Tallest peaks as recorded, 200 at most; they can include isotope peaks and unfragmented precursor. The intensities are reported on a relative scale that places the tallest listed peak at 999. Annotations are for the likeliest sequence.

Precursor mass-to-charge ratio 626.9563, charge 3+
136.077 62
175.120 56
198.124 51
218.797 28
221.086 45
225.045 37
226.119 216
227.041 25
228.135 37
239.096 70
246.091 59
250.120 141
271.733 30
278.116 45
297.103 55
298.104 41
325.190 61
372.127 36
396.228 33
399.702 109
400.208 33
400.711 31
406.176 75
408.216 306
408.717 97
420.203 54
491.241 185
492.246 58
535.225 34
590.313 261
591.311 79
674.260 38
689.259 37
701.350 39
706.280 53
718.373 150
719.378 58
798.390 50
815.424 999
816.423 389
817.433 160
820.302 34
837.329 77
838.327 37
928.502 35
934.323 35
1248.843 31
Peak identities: 136.08 immonium Y, 175.12 y1, 198.12 internal-PQ-CO, 226.12 internal-PQ, 228.14 internal-NI, 246.09 internal-NM, 250.12 a2, 278.12 b2, 325.19 internal-NIP, 396.23 internal-PQVA, 399.70 y7-NH3++, 406.18 b3, 408.22 y7++, 408.72 y7++ 13C, 420.20 y3, 491.24 y4, 492.25 y4 13C, 535.23 b4, 590.31 y5, 591.31 y5 13C, 689.26 b6-NH3, 701.35 y6-NH3, 706.28 b6, 718.37 y6, 719.38 y6 13C, 798.39 y7-NH3, 815.42 y7, 816.42 y7 13C, 817.43 y7 13C2, 820.30 b7-NH3, 837.33 b7, 838.33 b7 13C, 928.50 y8
What it could be:
* NYQEGNMNIPQVAMNR	secure, 99%
Intensity explained: 89%
Bond coverage: 12 of 15
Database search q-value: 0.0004
Neutral mass: 1877.847 Da

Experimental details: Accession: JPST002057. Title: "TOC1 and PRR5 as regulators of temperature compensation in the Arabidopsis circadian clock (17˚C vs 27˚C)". The analysed material came from Arabidopsis thaliana. Peptides were produced with trypsin as the protease. Spectra were acquired by HCD fragmentation; the instrument was Orbitrap Exploris 480.